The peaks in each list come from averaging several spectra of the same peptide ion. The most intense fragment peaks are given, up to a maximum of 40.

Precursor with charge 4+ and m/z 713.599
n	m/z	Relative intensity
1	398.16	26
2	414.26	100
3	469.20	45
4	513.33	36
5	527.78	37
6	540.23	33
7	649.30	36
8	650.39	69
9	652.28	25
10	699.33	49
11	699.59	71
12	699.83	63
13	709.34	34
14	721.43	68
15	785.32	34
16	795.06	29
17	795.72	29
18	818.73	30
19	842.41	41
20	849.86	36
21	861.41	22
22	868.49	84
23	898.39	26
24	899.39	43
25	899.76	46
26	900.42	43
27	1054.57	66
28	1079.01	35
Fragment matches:
mz,ion
414.26,y4
513.33,y5
650.39,y6
721.43,y7
868.49,y8
1054.57,y9
527.78,y9++
795.06,y22+++
818.73,y23+++
842.41,y24+++
861.41,y25+++
899.76,y26+++
699.33,y27++++
398.16,b5
469.20,b6
540.23,b7
849.86,b18++
899.39,b19++
709.34,parent-NH3++++
699.59,y27++++ isotope
699.83,y27++++ 2nd isotope
Top hit: GPN[Deamidated]GAAAGVGAQHSQC[Carbamidomethyl]YAVWFAHVPGLK - 0.90
Modified residues: deamidation on N3 and carbamidomethylation on C16
Molecular formula: C128H187N37O36S
Intensity explained: 82%
Bond coverage: 14 of 27

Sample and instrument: Sample source (organism): Zea mays. The fragments were produced by CID.